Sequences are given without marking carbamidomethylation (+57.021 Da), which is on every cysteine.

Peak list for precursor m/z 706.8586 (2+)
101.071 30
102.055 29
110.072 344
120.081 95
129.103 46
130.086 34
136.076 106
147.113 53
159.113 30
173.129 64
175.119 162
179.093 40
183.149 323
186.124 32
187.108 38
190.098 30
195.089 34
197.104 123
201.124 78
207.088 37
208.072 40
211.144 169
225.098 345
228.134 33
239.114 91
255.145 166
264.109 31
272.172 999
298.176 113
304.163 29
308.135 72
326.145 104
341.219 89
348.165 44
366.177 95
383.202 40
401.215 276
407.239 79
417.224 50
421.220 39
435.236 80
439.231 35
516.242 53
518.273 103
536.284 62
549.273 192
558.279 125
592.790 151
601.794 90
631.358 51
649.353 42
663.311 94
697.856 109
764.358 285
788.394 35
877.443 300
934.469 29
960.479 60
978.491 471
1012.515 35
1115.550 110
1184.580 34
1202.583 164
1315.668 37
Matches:
1. PLSHTITFDEPR - high
Mods: none
Formula: C63H97N17O20
Mass error: -4.9 ppm
Intensity explained: 87%
Backbone bonds with an ion: 11 of 11
Protein: Large ribosomal subunit protein eL13 (rpl-13, P91128)
Species: Caenorhabditis elegans
Order taken from the database: none
Ions assigned: 102.055 immonium E; 110.072 immonium H; 120.081 immonium F; 173.129 internal-LS-CO; 175.119 y1; 183.149 a2; 197.104 internal-SH-CO; 201.124 internal-LS; 207.088 internal-SH-H2O; 211.144 b2; 225.098 internal-SH; 239.114 internal-HT; 255.145 y2-NH3; 272.172 y2; 298.176 b3; 308.135 internal-SHT-H2O; 326.145 internal-SHT; 383.202 y3-H2O; 401.215 y3; 407.239 a4; 417.224 b4-H2O; 435.236 b4; 439.231 internal-LSHT; 516.242 y4; 518.273 b5-H2O; 536.284 b5; 549.273 y9-H2O²⁺; 558.279 y9²⁺; 592.790 y10-H2O²⁺; 601.794 y10²⁺; 631.358 b6-H2O; 663.311 y5; 697.856 prec-H2O²⁺; 764.358 y6; 877.443 y7; 960.479 y8-H2O; 978.491 y8; 1012.515 b9; 1115.550 y9; 1184.580 y10-H2O; 1202.583 y10; 1315.668 y11

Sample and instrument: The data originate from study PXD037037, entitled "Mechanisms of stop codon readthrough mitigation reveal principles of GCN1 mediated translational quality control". Organisms in this study: Caenorhabditis elegans and Homo sapiens. Proteolysis: trypsin. Instrument: Q Exactive HF; fragmentation: HCD.